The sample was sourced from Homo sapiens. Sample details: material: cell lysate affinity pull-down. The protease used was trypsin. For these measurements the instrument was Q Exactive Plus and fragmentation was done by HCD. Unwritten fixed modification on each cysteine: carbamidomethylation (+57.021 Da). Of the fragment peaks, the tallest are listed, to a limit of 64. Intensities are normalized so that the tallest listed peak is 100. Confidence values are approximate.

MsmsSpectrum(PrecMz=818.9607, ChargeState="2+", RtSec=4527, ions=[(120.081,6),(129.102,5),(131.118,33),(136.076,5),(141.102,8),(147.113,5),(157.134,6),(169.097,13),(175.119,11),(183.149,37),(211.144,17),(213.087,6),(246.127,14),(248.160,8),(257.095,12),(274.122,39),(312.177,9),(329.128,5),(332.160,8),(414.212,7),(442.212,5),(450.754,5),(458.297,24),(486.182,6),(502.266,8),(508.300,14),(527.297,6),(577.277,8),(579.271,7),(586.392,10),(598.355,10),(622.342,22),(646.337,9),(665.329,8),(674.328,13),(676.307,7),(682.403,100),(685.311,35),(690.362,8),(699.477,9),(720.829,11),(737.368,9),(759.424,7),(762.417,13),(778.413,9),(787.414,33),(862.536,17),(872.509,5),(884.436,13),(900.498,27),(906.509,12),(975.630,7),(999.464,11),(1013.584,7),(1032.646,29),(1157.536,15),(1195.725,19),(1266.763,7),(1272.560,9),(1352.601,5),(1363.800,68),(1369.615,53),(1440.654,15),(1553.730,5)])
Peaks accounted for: {"y1-H2O": 129.102, "immonium Y": 136.076, "y1": 147.113, "a2": 246.127, "y2": 248.160, "b2": 274.122, "CPA internal": 329.128, "PAY internal": 332.160, "b4": 442.212, "y4": 458.297, "PAYGL internal": 502.266, "y5": 586.392, "y10(2+)": 598.355, "PAYGLY internal": 665.329, "y12(2+)": 682.403, "y6": 699.477, "y13(2+)": 762.417, "y7": 862.536, "y8": 975.630, "y9": 1032.646, "y12": 1363.800}
Best candidate: LCPAYGLYLKPITK
Posterior probability: 0.99
Alternative assignments: none close
Calculated monoisotopic mass: 1635.9058 Da; Backbone bonds with an ion: 11 of 13; Source protein: A-kinase anchor protein 17A (AKAP17A, Q02040); Location: 16-29; Taxon: Homo sapiens; Precursor neutral mass: 1635.907 Da; Cleavage: one end was not made by the enzyme